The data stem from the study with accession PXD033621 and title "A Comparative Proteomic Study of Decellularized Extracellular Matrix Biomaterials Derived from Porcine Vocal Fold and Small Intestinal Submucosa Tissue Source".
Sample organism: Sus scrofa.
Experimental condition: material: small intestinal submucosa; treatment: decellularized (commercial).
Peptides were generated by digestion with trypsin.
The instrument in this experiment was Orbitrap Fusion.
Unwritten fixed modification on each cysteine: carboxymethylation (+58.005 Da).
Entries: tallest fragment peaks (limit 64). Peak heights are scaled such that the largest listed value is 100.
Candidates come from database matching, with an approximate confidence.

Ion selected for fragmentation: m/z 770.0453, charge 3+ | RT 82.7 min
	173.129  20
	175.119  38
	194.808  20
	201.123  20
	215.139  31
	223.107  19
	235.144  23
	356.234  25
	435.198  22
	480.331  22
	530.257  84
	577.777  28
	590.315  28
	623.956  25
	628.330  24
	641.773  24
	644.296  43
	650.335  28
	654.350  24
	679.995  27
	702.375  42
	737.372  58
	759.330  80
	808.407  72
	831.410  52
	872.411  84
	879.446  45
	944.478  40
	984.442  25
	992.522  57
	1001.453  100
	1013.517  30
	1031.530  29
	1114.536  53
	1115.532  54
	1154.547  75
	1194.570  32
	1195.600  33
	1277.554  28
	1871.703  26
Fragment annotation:
int LS-28	173.129
int LS	201.123
y(5)	530.257
y(6)	644.296
b(13)^2	654.350
y(19)^3	679.995
y(7)	759.330
b(9)	831.410
y(8)	872.411
b(10)	944.478
y(9)-17	984.442
y(9)	1001.453
b(11)-18	1013.517
b(11)	1031.530
y(10)	1114.536
y(10)+i	1115.532
b(12)	1194.570
Candidates:
- GGRP(+15.99)GFVSGLSYLELDNPDGNK (confidence 35%)